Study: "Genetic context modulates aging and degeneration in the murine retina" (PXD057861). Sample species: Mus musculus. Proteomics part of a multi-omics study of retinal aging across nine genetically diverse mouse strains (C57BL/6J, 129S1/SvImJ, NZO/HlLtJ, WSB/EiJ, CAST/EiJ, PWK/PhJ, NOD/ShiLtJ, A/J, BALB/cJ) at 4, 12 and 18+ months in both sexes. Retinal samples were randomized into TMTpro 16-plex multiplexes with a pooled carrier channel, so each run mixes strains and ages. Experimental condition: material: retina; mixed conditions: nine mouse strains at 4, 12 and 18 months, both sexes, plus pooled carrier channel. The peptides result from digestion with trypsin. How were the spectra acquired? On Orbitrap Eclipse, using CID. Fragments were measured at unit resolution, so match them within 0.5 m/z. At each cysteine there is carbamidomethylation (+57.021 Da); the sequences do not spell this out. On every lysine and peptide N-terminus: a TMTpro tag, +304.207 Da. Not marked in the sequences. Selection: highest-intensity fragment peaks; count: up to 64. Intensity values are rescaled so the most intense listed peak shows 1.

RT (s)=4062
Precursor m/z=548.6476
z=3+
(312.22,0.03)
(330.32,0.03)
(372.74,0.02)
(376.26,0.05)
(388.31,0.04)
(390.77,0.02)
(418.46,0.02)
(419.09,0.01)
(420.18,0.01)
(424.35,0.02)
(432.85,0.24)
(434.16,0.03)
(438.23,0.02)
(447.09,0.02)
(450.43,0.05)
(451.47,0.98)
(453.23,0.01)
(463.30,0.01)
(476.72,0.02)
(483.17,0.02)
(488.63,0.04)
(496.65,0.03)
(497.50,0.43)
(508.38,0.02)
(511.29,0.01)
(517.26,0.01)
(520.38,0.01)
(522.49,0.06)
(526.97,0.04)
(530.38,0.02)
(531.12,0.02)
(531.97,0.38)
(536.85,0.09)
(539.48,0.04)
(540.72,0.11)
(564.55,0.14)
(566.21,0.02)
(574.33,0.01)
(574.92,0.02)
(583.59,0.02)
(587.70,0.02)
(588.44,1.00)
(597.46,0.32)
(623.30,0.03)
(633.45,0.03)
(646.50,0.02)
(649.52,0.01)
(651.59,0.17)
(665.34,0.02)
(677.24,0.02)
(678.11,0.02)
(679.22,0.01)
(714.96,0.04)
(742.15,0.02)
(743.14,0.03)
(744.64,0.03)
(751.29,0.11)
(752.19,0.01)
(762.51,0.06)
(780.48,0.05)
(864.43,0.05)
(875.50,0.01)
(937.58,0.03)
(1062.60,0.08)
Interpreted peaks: y1 (451.47), y2 (564.55), y3 (651.59), y4 (780.48), b3 (623.30), b4 (751.29), b4^2+ (376.26), b5 (864.43), b5^2+ (432.85), b6^2+ (497.50), b7^2+ (540.72), b8^2+ (597.46), y3-18 (633.45), y4-18 (762.51), b7-18 (1062.60), b7-18^2+ (531.97), b8-18^2+ (588.44), b4 isotope (752.19)
Proposed sequence: SACQLESLK - 0.99
Molecular formula: C58[13C]14H124N14[15N]4O22S | Monoisotopic mass: 1642.9209 Da | Precursor error: +0.0 ppm | Explained intensity: 78% | Bond coverage: 6 of 8 | Protein: Ribonuclease inhibitor (Rnh1, Q91VI7) | Residues: 192-200 | Taxon: Mus musculus | Observed mass: 1642.921 Da | Order taken from the database: S1-C3